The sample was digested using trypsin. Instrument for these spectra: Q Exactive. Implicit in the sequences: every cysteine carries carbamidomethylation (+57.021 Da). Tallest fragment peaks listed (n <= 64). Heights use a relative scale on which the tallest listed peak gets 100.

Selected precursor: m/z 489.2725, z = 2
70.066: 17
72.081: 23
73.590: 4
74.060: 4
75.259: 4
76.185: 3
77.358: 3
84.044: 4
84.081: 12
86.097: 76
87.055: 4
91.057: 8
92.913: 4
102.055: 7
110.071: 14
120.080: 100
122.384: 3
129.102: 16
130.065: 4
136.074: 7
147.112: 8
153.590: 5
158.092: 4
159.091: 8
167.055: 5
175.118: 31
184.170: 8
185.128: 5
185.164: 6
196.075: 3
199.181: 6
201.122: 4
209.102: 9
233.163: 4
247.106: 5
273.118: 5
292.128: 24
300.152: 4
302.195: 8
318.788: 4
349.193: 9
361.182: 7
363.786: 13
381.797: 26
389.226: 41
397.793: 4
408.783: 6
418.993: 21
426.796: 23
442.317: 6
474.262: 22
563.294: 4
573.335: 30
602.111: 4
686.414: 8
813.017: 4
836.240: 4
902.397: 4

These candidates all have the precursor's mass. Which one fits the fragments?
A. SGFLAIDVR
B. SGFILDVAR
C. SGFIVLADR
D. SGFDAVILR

C - SGFIVLADR. Count of matched b and y ions: 4 for A, 4 for B, 6 for C and 3 for D.

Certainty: 99%
Peak assignments:
  175.118 y1
  361.182 y3
  474.262 y4
  573.335 y5
  686.414 y6
  292.128 b3
  158.092 y1-NH3
  273.118 y2-NH3
  185.128 int LA
  300.152 int LAD
  72.081 immonium V
  86.097 immonium L/I
  120.080 immonium F